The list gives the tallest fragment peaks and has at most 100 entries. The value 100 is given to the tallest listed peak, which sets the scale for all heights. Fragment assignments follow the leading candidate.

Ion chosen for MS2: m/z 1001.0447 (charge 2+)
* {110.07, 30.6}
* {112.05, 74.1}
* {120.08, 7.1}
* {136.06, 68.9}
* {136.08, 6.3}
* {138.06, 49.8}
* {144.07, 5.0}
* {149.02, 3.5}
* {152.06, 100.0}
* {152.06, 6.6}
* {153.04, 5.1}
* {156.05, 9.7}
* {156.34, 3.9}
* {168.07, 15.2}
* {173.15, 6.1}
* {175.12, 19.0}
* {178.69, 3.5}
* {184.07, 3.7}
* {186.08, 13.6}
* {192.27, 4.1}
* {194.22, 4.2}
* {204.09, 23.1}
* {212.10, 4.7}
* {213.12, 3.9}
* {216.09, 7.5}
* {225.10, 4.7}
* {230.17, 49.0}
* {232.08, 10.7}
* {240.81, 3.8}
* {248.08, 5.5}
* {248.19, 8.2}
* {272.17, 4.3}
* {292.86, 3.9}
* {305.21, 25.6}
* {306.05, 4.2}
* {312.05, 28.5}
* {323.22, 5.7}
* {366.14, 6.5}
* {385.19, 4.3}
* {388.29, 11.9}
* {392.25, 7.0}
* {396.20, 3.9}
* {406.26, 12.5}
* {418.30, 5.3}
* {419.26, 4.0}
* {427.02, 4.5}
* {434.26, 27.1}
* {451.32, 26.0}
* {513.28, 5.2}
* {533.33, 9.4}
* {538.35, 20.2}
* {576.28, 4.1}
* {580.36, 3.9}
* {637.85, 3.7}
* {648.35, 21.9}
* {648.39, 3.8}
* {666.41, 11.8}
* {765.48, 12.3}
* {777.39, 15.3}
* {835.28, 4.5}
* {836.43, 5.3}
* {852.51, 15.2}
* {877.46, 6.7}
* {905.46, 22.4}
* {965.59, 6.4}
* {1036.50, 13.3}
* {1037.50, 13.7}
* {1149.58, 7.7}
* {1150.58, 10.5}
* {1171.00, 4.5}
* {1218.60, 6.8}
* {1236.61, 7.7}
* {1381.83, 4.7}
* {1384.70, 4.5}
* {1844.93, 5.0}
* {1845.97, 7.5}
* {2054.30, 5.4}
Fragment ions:
451.32  y_1 +K(+304.21)
538.35  y_2 +S
666.41  y_3 +Q
765.48  y_4 +V
852.51  y_5 +S
965.59  y_6 +L
434.26  b_1 +(+304.21)-E
533.33  b_2 +V
648.35  b_3 +D
777.39  b_4 +E
905.46  b_5 +Q
1036.50  b_6 +M
1149.58  b_7 +L
1236.61  b_8 +S
648.39  y_3-H2O
1218.60  b_8-H2O
406.26  a_1
877.46  a_5
305.21  cleaved tag
1037.50  b_6 13C
1150.58  b_7 13C
Suggested sequence: (+304.21)-EVDEQMLSVQSK(+304.21), probability 99%
Chemical formula: C73[13C]14H147N17[15N]4O29S; Mass error: +0.2 ppm; Intensity explained: 29%; Bonds covered: 11 of 11; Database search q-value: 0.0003; From protein: Tubulin beta-4A chain (TUBB4A, P04350); Residues: 325-336; Precursor neutral mass: 2000.075 Da

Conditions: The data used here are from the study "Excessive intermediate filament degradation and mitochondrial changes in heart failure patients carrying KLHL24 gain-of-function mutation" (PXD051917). Material from Homo sapiens was analysed. The digestion used trypsin. Tandem mass spectra were obtained on Orbitrap Exploris 480 by means of HCD fragmentation.